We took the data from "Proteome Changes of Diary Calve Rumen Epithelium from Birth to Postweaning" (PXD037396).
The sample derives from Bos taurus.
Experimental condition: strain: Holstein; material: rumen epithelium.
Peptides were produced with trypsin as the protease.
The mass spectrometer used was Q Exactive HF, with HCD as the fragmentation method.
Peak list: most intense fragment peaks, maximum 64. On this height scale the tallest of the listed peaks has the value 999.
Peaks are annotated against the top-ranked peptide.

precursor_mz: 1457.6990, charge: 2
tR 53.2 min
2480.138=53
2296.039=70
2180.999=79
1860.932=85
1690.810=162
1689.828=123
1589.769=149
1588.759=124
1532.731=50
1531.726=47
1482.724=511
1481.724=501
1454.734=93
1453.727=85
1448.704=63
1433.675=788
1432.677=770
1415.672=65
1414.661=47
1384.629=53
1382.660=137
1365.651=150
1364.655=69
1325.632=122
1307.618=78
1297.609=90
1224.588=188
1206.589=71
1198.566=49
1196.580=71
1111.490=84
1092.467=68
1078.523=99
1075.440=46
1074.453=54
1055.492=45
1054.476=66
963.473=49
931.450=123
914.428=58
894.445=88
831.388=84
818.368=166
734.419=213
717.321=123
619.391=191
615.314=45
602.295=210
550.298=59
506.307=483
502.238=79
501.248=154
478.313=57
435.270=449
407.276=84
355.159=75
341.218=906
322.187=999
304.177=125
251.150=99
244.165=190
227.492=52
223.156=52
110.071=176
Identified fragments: 244.165 y2; 341.218 y3; 501.248 y4; 602.295 y5; 717.321 y6; 818.368 y7; 931.450 y8; 1078.523 y9; 1206.589 y10; 1432.677 y12; 1531.726 y13; 1588.759 y14; 1689.828 y15; 322.187 b3; 435.270 b4; 506.307 b5; 619.391 b6; 734.419 b7; 894.445 b8; 1054.476 b9; 1111.490 b10; 1224.588 b11; 1325.632 b12; 1382.660 b13; 1481.724 b14; 914.428 y8-NH3; 1414.661 y12-H2O; 304.177 b3-H2O; 1307.618 b12-H2O; 1364.655 b13-H2O; 1198.566 b22-NH3++; 407.276 a4; 478.313 a5; 1453.727 a14; 223.156 int. IH-CO; 251.150 int. IH; 355.159 int. PEQ; 615.314 int. PEQFL; 110.071 Imm-H; 1365.651 b13-H2O M+1; 1415.672 y12-H2O M+1; 1433.675 y12 M+1; 1454.734 a14 M+1; 1482.724 b14 M+1; 1532.731 y13 M+1; 1589.769 y14 M+1
Candidate sequences:
* AIHIALDC(cam)C(cam)GLTGVPEQFLTDTC(cam)PPK picked at isotope +1, 90%
Formula: C126H201N33O40S3 | Protein match: CD9 antigen (CD9, P30932) | Neutral mass: 2913.383 Da (M+1 peak) | Order not fixed by the main ion series: A1-H3, P15-E16, P25-K26